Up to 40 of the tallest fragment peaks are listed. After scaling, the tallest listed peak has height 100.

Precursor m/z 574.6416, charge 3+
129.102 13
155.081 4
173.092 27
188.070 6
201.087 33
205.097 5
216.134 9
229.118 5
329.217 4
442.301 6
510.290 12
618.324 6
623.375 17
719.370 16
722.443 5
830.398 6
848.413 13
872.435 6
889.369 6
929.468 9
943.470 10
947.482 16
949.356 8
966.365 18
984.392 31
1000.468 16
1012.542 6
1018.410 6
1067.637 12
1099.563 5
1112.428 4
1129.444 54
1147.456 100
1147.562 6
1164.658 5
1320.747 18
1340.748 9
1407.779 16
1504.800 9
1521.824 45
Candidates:
1) AENSGVKANEVISKLY: 90%
Chemical formula: C75H124N20O26; Calculated mass: 1720.8996 Da; Precursor error: +2.0 ppm; Explained intensity: 35%; Bond coverage: 7 of 15; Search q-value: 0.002; Neutral mass: 1720.903 Da; Order taken from the database: A1-E2, G5-V6, K7-E10, S13-Y16
Fragment matches:
y4: 510.290
y5 +I: 623.375
y6 +V: 722.443
y10: 1164.658
y12 +GV: 1320.747
y13 +S: 1407.779
y14 +N: 1521.824
b2 +AE: 201.087
b10: 1000.468
y14-NH3: 1504.800
a2: 173.092
int. ISK: 329.217
int. ISKL: 442.301

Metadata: The sample material stems from Homo sapiens. No protease digestion was performed before the peptides were measured. Spectrometer: Orbitrap Fusion Lumos.